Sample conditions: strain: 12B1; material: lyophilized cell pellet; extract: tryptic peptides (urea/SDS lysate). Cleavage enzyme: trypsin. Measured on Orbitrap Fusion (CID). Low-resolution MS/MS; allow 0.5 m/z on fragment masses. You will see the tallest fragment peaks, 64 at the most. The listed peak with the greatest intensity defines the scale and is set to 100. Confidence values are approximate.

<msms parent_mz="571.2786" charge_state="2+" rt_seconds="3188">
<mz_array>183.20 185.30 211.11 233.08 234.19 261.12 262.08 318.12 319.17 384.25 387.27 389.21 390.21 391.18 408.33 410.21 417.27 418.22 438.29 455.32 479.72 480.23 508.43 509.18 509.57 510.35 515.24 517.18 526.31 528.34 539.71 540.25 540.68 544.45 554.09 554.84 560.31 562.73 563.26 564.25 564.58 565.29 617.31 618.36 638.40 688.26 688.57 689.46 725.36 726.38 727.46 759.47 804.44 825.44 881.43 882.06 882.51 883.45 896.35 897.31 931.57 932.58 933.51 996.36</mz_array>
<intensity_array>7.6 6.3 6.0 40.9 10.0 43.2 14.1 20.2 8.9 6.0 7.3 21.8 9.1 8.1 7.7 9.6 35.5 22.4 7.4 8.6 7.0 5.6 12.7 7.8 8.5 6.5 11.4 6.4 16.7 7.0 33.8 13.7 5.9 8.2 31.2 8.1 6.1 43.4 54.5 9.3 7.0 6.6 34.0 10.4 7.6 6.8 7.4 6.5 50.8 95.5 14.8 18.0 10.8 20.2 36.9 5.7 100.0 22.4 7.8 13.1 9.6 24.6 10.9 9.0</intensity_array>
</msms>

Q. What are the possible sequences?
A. M(ox)LGVSETFNK, probability 99%

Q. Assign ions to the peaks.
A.
233.08: a2
261.12: y2 or b2
318.12: b3
389.21: a4
408.33: y3
417.27: b4
562.73: parent-H2O²⁺
563.26: parent-NH3²⁺
638.40: y5
725.36: y6
881.43: y8

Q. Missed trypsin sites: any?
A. None.

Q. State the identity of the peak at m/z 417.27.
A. The identity of the m/z 417.27 peak is b4: the first 4 residues (MLGV), charge 1+.